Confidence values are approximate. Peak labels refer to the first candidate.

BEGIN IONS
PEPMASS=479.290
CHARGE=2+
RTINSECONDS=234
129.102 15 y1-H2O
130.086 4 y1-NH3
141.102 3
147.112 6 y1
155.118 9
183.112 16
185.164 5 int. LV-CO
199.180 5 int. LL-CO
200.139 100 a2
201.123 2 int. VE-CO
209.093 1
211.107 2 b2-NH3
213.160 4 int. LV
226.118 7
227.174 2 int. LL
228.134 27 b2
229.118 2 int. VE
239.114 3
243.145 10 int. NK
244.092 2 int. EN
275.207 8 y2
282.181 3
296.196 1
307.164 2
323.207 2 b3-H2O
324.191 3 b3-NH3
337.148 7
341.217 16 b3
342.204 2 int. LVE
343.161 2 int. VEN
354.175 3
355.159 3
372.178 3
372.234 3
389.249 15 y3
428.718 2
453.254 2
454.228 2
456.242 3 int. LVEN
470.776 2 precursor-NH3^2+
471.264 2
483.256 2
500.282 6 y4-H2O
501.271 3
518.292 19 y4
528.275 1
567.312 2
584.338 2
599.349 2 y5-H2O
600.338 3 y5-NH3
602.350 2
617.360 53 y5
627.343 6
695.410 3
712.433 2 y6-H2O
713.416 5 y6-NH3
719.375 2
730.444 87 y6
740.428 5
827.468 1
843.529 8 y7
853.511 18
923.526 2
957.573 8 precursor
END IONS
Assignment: NLLVENKK
Probability correct: 0.99
Also possible: n/a
Mods: none; Formula: C42H76N12O13; Calculated mass: 956.5655 Da; Explained intensity: 78%; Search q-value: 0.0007

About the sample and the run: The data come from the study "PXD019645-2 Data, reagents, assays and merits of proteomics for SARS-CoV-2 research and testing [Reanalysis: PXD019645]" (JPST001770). Protease used: trypsin. Instrument = Orbitrap Fusion Lumos.